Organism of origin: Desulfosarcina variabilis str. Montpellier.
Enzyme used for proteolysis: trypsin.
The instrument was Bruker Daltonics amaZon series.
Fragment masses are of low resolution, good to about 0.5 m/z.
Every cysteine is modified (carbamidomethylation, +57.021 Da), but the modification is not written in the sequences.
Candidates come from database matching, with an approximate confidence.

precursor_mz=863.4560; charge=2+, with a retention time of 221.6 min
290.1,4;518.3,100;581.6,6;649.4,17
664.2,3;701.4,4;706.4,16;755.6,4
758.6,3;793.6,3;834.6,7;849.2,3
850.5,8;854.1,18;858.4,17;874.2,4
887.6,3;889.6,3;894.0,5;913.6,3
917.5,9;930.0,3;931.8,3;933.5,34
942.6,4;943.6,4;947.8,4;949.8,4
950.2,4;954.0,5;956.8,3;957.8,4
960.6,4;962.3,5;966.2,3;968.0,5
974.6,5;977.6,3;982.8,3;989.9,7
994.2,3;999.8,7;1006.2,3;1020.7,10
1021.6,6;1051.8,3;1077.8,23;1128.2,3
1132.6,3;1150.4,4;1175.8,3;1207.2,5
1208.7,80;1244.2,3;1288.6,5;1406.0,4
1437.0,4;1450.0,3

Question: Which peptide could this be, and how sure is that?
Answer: [Gln->pyro-Glu]-QVNILLENLGMPMDR, probability 99%

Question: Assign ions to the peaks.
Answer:
518.3  y4
649.4  y5
706.4  y6
758.6  y13²⁺
793.6  b7
889.6  b8-H2O
933.5  y8
1020.7  b9
1021.6  b9 M+1
1077.8  b10
1175.8  y10
1208.7  b11

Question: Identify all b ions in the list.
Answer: b7, b9, b10 and b11.

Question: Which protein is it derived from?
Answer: CO dehydrogenase/acetyl-CoA synthase delta subunit TIM barrel domain-containing protein (DSCO28_59750, A0A5K7ZYR5, Desulfosarcina ovata), residues 190 to 204 (other genes whose proteins hold it: 1).

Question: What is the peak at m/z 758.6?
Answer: Ion y13²⁺ is the peak at m/z 758.6: the last 13 residues (NILLENLGMPMDR), charge 2+.

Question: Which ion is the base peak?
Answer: mz=518.3; ion=y4; description=the last 4 residues (PMDR), charge 1+